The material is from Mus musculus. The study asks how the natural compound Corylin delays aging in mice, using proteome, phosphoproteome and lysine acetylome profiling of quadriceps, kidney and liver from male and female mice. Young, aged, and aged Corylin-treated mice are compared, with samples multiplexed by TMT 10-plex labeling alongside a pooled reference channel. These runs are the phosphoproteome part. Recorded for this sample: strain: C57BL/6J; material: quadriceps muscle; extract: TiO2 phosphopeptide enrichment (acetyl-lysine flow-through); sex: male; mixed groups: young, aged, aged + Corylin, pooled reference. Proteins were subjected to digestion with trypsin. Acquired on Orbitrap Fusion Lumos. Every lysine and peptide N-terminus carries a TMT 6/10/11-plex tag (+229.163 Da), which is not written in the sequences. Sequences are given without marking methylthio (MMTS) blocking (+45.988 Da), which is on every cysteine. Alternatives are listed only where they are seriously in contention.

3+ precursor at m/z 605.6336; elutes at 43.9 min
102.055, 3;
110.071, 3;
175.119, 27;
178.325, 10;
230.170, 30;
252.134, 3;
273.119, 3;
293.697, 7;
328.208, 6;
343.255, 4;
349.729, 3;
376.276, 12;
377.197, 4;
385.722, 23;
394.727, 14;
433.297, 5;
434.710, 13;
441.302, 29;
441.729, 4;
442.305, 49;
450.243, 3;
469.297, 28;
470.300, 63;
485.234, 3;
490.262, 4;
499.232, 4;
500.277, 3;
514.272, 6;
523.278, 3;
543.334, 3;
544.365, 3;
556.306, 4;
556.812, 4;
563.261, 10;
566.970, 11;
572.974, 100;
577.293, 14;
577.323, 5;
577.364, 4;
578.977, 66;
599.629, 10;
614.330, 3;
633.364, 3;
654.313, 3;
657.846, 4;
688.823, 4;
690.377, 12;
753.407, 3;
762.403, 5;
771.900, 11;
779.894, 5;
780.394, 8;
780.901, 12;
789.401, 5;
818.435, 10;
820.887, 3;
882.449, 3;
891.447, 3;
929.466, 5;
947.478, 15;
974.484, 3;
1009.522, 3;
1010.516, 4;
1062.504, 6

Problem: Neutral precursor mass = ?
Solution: Taking the proton mass 1.00728 off the m/z and then multiplying by 3 gives 1813.879 Da.

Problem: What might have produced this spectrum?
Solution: LSRS(+79.97)DEQLSSLDR (very likely); or LS(+79.97)RSDEQLSSLDR (long shot)

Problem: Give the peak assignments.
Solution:
572.974 → parent-H3PO4+++
230.170 → cleaved tag
175.119 → y1
385.722 → b5-H3PO4++
947.478 → y8
577.293 → y5
434.710 → b5++
690.377 → y6
771.900 → b12-H3PO4++
818.435 → y7
599.629 → parent-H2O+++
563.261 → b7++
293.697 → b3++
328.208 → b4-H3PO4++
514.272 → b7-H3PO4++
1062.504 → y9
929.466 → y8-H2O
657.846 → b10-H3PO4++
343.255 → b1
499.232 → b6++
377.197 → b4++
490.262 → y4
450.243 → b6-H3PO4++
820.887 → b12++
614.330 → b9-H3PO4++
273.119 → y2-NH3
654.313 → b9-H2O++
102.055 → imm(E)